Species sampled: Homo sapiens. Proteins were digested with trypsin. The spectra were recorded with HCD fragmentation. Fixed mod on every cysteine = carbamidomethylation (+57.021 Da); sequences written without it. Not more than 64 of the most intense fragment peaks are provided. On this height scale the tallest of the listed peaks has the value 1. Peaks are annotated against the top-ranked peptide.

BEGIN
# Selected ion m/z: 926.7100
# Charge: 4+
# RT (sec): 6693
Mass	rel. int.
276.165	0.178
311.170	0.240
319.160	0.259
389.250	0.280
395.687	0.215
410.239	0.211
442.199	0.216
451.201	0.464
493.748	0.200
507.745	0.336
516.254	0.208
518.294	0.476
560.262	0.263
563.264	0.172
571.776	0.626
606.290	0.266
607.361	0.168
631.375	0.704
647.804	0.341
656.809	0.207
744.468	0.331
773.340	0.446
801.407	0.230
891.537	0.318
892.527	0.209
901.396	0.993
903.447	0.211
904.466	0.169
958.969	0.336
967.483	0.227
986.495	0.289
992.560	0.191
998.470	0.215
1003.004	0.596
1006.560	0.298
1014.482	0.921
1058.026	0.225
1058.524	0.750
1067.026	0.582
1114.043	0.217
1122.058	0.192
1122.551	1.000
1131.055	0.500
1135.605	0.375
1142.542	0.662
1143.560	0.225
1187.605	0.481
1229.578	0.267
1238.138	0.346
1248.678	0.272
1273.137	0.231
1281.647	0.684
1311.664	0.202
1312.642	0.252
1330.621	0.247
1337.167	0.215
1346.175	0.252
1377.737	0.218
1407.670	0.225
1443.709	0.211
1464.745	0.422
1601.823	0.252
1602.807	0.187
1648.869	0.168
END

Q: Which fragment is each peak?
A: 276.17: y2 +TR; 389.25: y3 +L; 518.29: y4 +E; 631.38: y5 +L; 744.47: y6 +L; 891.54: y7 +F; 1006.56: y8 +D; 1135.61: y9 +E; 1248.68: y10 +I; 1377.74: y11 +E; 1464.75: y12 +S; 1601.82: y13 +H; 801.41: y13^2; 903.45: y15^2 +GF; 967.48: y16^2 +Q; 1003.00: y17^2 +A; 1067.03: y18^2 +Q; 1131.06: y19^2 +Q; 1187.61: y20^2 +L; 1238.14: y21^2 +T; 1281.65: y22^2 +S; 773.34: b6; 901.40: b7 +Q; 451.20: b7^2; 1014.48: b8 +L; 507.75: b8^2; 1142.54: b9 +Q; 571.78: b9^2; 1229.58: b10 +S; 1330.62: b11 +T; 1443.71: b12 +L; 1143.56: b29^3; 958.97: y16-NH3^2; 1058.03: y18-H2O^2; 1058.52: y18-NH3^2; 1122.06: y19-H2O^2; 1122.55: y19-NH3^2; 1273.14: y22-NH3^2; 1337.17: y23-NH3^2; 442.20: b7-H2O^2; 563.26: b9-NH3^2; 606.29: b10-H2O^2; 656.81: b11-H2O^2; 986.50: a8

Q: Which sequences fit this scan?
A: TEEREQQLQSTLQQAQGFHSEIEDFLLELTR
P(correct): 0.99

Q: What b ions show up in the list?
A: b6, b7, b8, b9, b10, b11, b12 and b29.